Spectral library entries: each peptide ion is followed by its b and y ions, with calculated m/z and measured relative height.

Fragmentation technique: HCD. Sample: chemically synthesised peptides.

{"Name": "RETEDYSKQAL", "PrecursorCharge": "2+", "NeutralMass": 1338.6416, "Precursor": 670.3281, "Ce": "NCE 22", "peaks": [
  {"mz": 132.102, "intensity": 31, "assignment": "y(1)"},
  {"mz": 331.198, "intensity": 179, "assignment": "y(3)"},
  {"mz": 459.293, "intensity": 42, "assignment": "y(4)"},
  {"mz": 516.241, "intensity": 45, "assignment": "b(4)"},
  {"mz": 546.325, "intensity": 62, "assignment": "y(5)"},
  {"mz": 569.262, "intensity": 508, "assignment": "b(9)++"},
  {"mz": 604.781, "intensity": 1000, "assignment": "b(10)++"},
  {"mz": 631.268, "intensity": 241, "assignment": "b(5)"},
  {"mz": 709.388, "intensity": 105, "assignment": "y(6)"},
  {"mz": 794.332, "intensity": 172, "assignment": "b(6)"},
  {"mz": 881.364, "intensity": 191, "assignment": "b(7)"},
  {"mz": 1009.458, "intensity": 604, "assignment": "b(8)"}
]}

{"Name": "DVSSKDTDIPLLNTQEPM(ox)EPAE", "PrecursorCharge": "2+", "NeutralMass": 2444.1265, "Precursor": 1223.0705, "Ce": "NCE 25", "peaks": [
  {"mz": 215.103, "intensity": 6, "assignment": "b(2)"},
  {"mz": 219.098, "intensity": 25, "assignment": "y(2)"},
  {"mz": 302.135, "intensity": 9, "assignment": "b(3)"},
  {"mz": 316.150, "intensity": 409, "assignment": "y(3)"},
  {"mz": 389.167, "intensity": 6, "assignment": "b(4)"},
  {"mz": 445.193, "intensity": 74, "assignment": "y(4)"},
  {"mz": 517.262, "intensity": 18, "assignment": "b(5)"},
  {"mz": 592.228, "intensity": 10, "assignment": "y(5)"},
  {"mz": 632.289, "intensity": 36, "assignment": "b(6)"},
  {"mz": 689.281, "intensity": 859, "assignment": "y(6)"},
  {"mz": 733.336, "intensity": 50, "assignment": "b(7)"},
  {"mz": 818.324, "intensity": 129, "assignment": "y(7)"},
  {"mz": 848.363, "intensity": 133, "assignment": "b(8)"},
  {"mz": 946.382, "intensity": 58, "assignment": "y(8)"},
  {"mz": 961.447, "intensity": 1000, "assignment": "b(9)"},
  {"mz": 1047.430, "intensity": 108, "assignment": "y(9)"},
  {"mz": 1058.500, "intensity": 17, "assignment": "b(10)"},
  {"mz": 1065.499, "intensity": 45, "assignment": "b(19)++"},
  {"mz": 1072.507, "intensity": 20, "assignment": "y(19)++"},
  {"mz": 1116.023, "intensity": 42, "assignment": "y(20)++"},
  {"mz": 1149.544, "intensity": 48, "assignment": "b(21)++"},
  {"mz": 1161.473, "intensity": 187, "assignment": "y(10)"},
  {"mz": 1171.584, "intensity": 113, "assignment": "b(11)"},
  {"mz": 1274.557, "intensity": 61, "assignment": "y(11)"},
  {"mz": 1284.668, "intensity": 191, "assignment": "b(12)"},
  {"mz": 1398.711, "intensity": 50, "assignment": "b(13)"},
  {"mz": 1484.694, "intensity": 230, "assignment": "y(13)"},
  {"mz": 1627.817, "intensity": 8, "assignment": "b(15)"}
]}

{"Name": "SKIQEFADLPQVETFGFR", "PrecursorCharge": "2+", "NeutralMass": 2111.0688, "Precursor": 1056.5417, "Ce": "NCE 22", "peaks": [
  {"mz": 175.119, "intensity": 51, "assignment": "y(1)"},
  {"mz": 216.134, "intensity": 98, "assignment": "b(2)"},
  {"mz": 329.218, "intensity": 66, "assignment": "b(3)"},
  {"mz": 379.209, "intensity": 44, "assignment": "y(3)"},
  {"mz": 457.277, "intensity": 57, "assignment": "b(4)"},
  {"mz": 586.320, "intensity": 147, "assignment": "b(5)"},
  {"mz": 627.325, "intensity": 119, "assignment": "y(5)"},
  {"mz": 733.388, "intensity": 140, "assignment": "b(6)"},
  {"mz": 756.367, "intensity": 112, "assignment": "y(6)"},
  {"mz": 804.425, "intensity": 207, "assignment": "b(7)"},
  {"mz": 919.452, "intensity": 383, "assignment": "b(8)"},
  {"mz": 948.978, "intensity": 86, "assignment": "y(16)++"},
  {"mz": 1032.536, "intensity": 644, "assignment": "b(9)"},
  {"mz": 1080.547, "intensity": 1000, "assignment": "y(9)"},
  {"mz": 1193.631, "intensity": 327, "assignment": "y(10)"},
  {"mz": 1308.658, "intensity": 225, "assignment": "y(11)"},
  {"mz": 1356.716, "intensity": 68, "assignment": "b(12)"},
  {"mz": 1379.695, "intensity": 186, "assignment": "y(12)"},
  {"mz": 1526.764, "intensity": 152, "assignment": "y(13)"},
  {"mz": 1655.806, "intensity": 94, "assignment": "y(14)"}
]}

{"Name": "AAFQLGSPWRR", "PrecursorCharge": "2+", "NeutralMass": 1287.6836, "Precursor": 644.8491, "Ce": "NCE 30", "peaks": [
  {"mz": 143.081, "intensity": 157, "assignment": "b(2)"},
  {"mz": 175.119, "intensity": 1000, "assignment": "y(1)"},
  {"mz": 290.150, "intensity": 221, "assignment": "b(3)"},
  {"mz": 379.706, "intensity": 38, "assignment": "y(6)++"},
  {"mz": 418.208, "intensity": 462, "assignment": "b(4)"},
  {"mz": 436.248, "intensity": 102, "assignment": "y(7)++"},
  {"mz": 500.278, "intensity": 282, "assignment": "y(8)++"},
  {"mz": 517.299, "intensity": 28, "assignment": "y(3)"},
  {"mz": 531.293, "intensity": 213, "assignment": "b(5)"},
  {"mz": 573.812, "intensity": 679, "assignment": "y(9)++"},
  {"mz": 609.331, "intensity": 244, "assignment": "y(10)++"},
  {"mz": 614.352, "intensity": 230, "assignment": "y(4)"},
  {"mz": 675.346, "intensity": 45, "assignment": "b(7)"},
  {"mz": 701.384, "intensity": 49, "assignment": "y(5)"},
  {"mz": 758.406, "intensity": 442, "assignment": "y(6)"},
  {"mz": 871.490, "intensity": 208, "assignment": "y(7)"},
  {"mz": 999.548, "intensity": 54, "assignment": "y(8)"},
  {"mz": 1114.579, "intensity": 645, "assignment": "b(10)"}
]}

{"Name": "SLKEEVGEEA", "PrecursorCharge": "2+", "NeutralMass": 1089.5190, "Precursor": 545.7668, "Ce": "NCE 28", "peaks": [
  {"mz": 201.123, "intensity": 375, "assignment": "b(2)"},
  {"mz": 219.098, "intensity": 546, "assignment": "y(2)"},
  {"mz": 294.155, "intensity": 5, "assignment": "b(5)++"},
  {"mz": 329.218, "intensity": 68, "assignment": "b(3)"},
  {"mz": 343.690, "intensity": 18, "assignment": "b(6)++"},
  {"mz": 348.140, "intensity": 50, "assignment": "y(3)"},
  {"mz": 372.200, "intensity": 60, "assignment": "b(7)++"},
  {"mz": 405.162, "intensity": 149, "assignment": "y(4)"},
  {"mz": 436.722, "intensity": 280, "assignment": "b(8)++"},
  {"mz": 458.261, "intensity": 140, "assignment": "b(4)"},
  {"mz": 501.243, "intensity": 195, "assignment": "b(9)++"},
  {"mz": 502.251, "intensity": 9, "assignment": "y(9)++"},
  {"mz": 504.230, "intensity": 109, "assignment": "y(5)"},
  {"mz": 587.304, "intensity": 309, "assignment": "b(5)"},
  {"mz": 633.273, "intensity": 8, "assignment": "y(6)"},
  {"mz": 686.372, "intensity": 660, "assignment": "b(6)"},
  {"mz": 743.393, "intensity": 308, "assignment": "b(7)"},
  {"mz": 762.315, "intensity": 21, "assignment": "y(7)"},
  {"mz": 872.436, "intensity": 1000, "assignment": "b(8)"},
  {"mz": 890.410, "intensity": 423, "assignment": "y(8)"},
  {"mz": 1001.479, "intensity": 138, "assignment": "b(9)"},
  {"mz": 1003.494, "intensity": 8, "assignment": "y(9)"}
]}

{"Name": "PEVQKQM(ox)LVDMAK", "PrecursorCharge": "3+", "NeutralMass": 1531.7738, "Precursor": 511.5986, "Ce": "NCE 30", "peaks": [
  {"mz": 147.113, "intensity": 616, "assignment": "y(1)"},
  {"mz": 218.150, "intensity": 252, "assignment": "y(2)"},
  {"mz": 227.103, "intensity": 1000, "assignment": "b(2)"},
  {"mz": 326.171, "intensity": 214, "assignment": "b(3)"},
  {"mz": 349.190, "intensity": 453, "assignment": "y(3)"},
  {"mz": 355.695, "intensity": 48, "assignment": "b(6)++"},
  {"mz": 429.213, "intensity": 73, "assignment": "b(7)++"},
  {"mz": 454.230, "intensity": 164, "assignment": "b(4)"},
  {"mz": 464.217, "intensity": 311, "assignment": "y(4)"},
  {"mz": 485.755, "intensity": 76, "assignment": "b(8)++"},
  {"mz": 535.289, "intensity": 78, "assignment": "b(9)++"},
  {"mz": 540.283, "intensity": 333, "assignment": "y(9)++"},
  {"mz": 563.286, "intensity": 308, "assignment": "y(5)"},
  {"mz": 582.325, "intensity": 112, "assignment": "b(5)"},
  {"mz": 592.803, "intensity": 442, "assignment": "b(10)++"},
  {"mz": 604.312, "intensity": 190, "assignment": "y(10)++"},
  {"mz": 653.846, "intensity": 884, "assignment": "y(11)++"},
  {"mz": 658.323, "intensity": 43, "assignment": "b(11)++"},
  {"mz": 676.370, "intensity": 271, "assignment": "y(6)"},
  {"mz": 693.841, "intensity": 43, "assignment": "b(12)++"},
  {"mz": 718.368, "intensity": 647, "assignment": "y(12)++"},
  {"mz": 823.405, "intensity": 173, "assignment": "y(7)"},
  {"mz": 951.464, "intensity": 173, "assignment": "y(8)"},
  {"mz": 1079.559, "intensity": 129, "assignment": "y(9)"}
]}

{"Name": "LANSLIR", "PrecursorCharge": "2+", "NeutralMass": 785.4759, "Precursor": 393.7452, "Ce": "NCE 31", "peaks": [
  {"mz": 175.119, "intensity": 306, "assignment": "y(1)"},
  {"mz": 185.128, "intensity": 234, "assignment": "b(2)"},
  {"mz": 288.203, "intensity": 192, "assignment": "y(2)"},
  {"mz": 299.171, "intensity": 17, "assignment": "b(3)"},
  {"mz": 386.203, "intensity": 22, "assignment": "b(4)"},
  {"mz": 401.287, "intensity": 300, "assignment": "y(3)"},
  {"mz": 488.319, "intensity": 253, "assignment": "y(4)"},
  {"mz": 499.287, "intensity": 7, "assignment": "b(5)"},
  {"mz": 602.362, "intensity": 1000, "assignment": "y(5)"},
  {"mz": 673.399, "intensity": 755, "assignment": "y(6)"}
]}

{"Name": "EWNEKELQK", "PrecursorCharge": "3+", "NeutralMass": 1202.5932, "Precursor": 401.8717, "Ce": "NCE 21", "peaks": [
  {"mz": 147.113, "intensity": 151, "assignment": "y(1)"},
  {"mz": 275.171, "intensity": 92, "assignment": "y(2)"},
  {"mz": 323.200, "intensity": 234, "assignment": "y(5)++"},
  {"mz": 387.721, "intensity": 283, "assignment": "y(6)++"},
  {"mz": 388.255, "intensity": 207, "assignment": "y(3)"},
  {"mz": 444.743, "intensity": 1000, "assignment": "y(7)++"},
  {"mz": 517.298, "intensity": 253, "assignment": "y(4)"},
  {"mz": 537.783, "intensity": 138, "assignment": "y(8)++"},
  {"mz": 645.393, "intensity": 54, "assignment": "y(5)"}
]}

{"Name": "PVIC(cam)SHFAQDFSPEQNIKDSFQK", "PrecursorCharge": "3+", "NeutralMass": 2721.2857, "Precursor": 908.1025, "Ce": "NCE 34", "peaks": [
  {"mz": 147.113, "intensity": 304, "assignment": "y(1)"},
  {"mz": 197.128, "intensity": 1000, "assignment": "b(2)"},
  {"mz": 275.171, "intensity": 87, "assignment": "y(2)"},
  {"mz": 310.213, "intensity": 163, "assignment": "b(3)"},
  {"mz": 421.205, "intensity": 173, "assignment": "b(7)++"},
  {"mz": 509.272, "intensity": 309, "assignment": "y(4)"},
  {"mz": 520.753, "intensity": 92, "assignment": "b(9)++"},
  {"mz": 554.293, "intensity": 206, "assignment": "y(9)++"},
  {"mz": 578.266, "intensity": 733, "assignment": "b(10)++"},
  {"mz": 624.299, "intensity": 406, "assignment": "y(5)"},
  {"mz": 667.341, "intensity": 539, "assignment": "y(11)++"},
  {"mz": 694.334, "intensity": 418, "assignment": "b(6)"},
  {"mz": 710.857, "intensity": 111, "assignment": "y(12)++"},
  {"mz": 752.394, "intensity": 549, "assignment": "y(6)"},
  {"mz": 841.403, "intensity": 335, "assignment": "b(7)"},
  {"mz": 865.478, "intensity": 244, "assignment": "y(7)"},
  {"mz": 912.440, "intensity": 344, "assignment": "b(8)"},
  {"mz": 979.521, "intensity": 355, "assignment": "y(8)"},
  {"mz": 1040.498, "intensity": 155, "assignment": "b(9)"},
  {"mz": 1155.525, "intensity": 339, "assignment": "b(10)"},
  {"mz": 1236.622, "intensity": 129, "assignment": "y(10)"},
  {"mz": 1302.594, "intensity": 156, "assignment": "b(11)"},
  {"mz": 1333.675, "intensity": 594, "assignment": "y(11)"},
  {"mz": 1389.626, "intensity": 161, "assignment": "b(12)"},
  {"mz": 1420.707, "intensity": 135, "assignment": "y(12)"}
]}